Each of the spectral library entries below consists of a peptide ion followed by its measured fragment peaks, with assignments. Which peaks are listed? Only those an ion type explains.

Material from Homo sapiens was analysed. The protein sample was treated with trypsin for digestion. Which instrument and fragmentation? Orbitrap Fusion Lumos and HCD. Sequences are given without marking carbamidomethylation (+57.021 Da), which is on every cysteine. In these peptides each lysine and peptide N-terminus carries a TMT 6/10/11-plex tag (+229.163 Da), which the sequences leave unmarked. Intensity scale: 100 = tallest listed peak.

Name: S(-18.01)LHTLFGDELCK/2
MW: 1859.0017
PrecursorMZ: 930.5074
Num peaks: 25
110.071 4 imm(H)
230.170 100 tag ion
299.193 20 b(1)
376.275 12 y(1)
384.282 7 a(2)
412.277 20 b(2)
521.339 8 a(3)
536.306 12 y(2)
549.335 15 b(3)
649.388 11 y(3)
650.383 11 b(4)
745.456 4 b(5)-H2O
763.464 11 b(5)
778.432 20 y(4)
893.456 6 y(5)
910.532 5 b(6)
921.500 10 parent-H2O^2+
950.480 22 y(6)
967.551 4 b(7)
1082.579 10 b(8)
1097.542 26 y(7)
1210.631 17 y(8)
1211.616 5 b(9)
1311.670 15 y(9)
1448.724 6 y(10)
Match confidence: fairly confident

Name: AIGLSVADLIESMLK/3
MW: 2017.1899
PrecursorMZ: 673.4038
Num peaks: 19
230.169 28 tag ion
301.205 14 b(1)
373.170 6 int. SVAD
376.274 57 y(1)
414.289 8 b(2)
471.311 5 b(3)
489.358 42 y(2)
584.393 22 b(4)
620.397 41 y(3)
653.415 26 b(5)-H2O
671.427 36 b(5)
707.429 44 y(4)
770.494 15 b(6)
818.456 10 y(5)-H2O
836.471 37 y(5)
841.526 9 b(7)
949.564 5 y(6)
956.558 100 b(8)
1069.641 30 b(9)
Match confidence: confident